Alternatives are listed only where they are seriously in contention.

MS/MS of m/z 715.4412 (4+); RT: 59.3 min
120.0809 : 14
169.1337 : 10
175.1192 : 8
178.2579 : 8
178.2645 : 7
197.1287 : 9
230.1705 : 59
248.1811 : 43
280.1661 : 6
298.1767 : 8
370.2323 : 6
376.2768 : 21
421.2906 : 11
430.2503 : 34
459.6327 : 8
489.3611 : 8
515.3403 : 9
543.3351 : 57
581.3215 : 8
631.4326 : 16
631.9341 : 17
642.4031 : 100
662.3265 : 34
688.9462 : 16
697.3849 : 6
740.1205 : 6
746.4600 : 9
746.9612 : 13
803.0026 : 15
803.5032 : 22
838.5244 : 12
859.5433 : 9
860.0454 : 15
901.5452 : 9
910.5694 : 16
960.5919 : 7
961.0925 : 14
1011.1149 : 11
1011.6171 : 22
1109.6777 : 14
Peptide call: [TMT6plex]-AEIVPVTTTILDDK[TMT6plex]GNK[TMT6plex]K[TMT6plex]
Confidence in the match: very strong
Modified residues: a TMT 6/10/11-plex tag on the N-terminus, a TMT 6/10/11-plex tag on K14, a TMT 6/10/11-plex tag on K17 and a TMT 6/10/11-plex tag on K18
Calculated monoisotopic mass: 2857.7300 Da
Backbone bonds with an ion: 11 of 17
Precursor neutral mass: 2857.736 Da
Fragment ions: 169.1337 internal VP-CO, 197.1287 internal VP, 230.1705 tag ion, 280.1661 internal PVT-H2O, 298.1767 internal PVT, 376.2768 y1, 421.2906 y5+++, 430.2503 b2, 459.6327 y6+++, 515.3403 a3, 543.3351 b3, 631.4326 y5++, 631.9341 y5++ M+1, 642.4031 b4, 688.9462 y6++, 746.4600 y7++, 746.9612 y7++ M+1, 803.0026 y8++, 803.5032 y8++ M+1, 838.5244 b6, 859.5433 y9++, 860.0454 y9++ M+1, 960.5919 y11++, 961.0925 y11++ M+1, 1011.1149 y12++, 1011.6171 y12++ M+1

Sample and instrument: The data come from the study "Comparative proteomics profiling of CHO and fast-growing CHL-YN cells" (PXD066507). The biological source of the sample is Cricetulus griseus. The sample: tmt channels: CHO-K1-IgG cells, CHL-YN-IgG cells, lung tissue (triplicates); fraction: 24. Digestion: trypsin. Fragmentation: HCD; instrument: Orbitrap Fusion Lumos.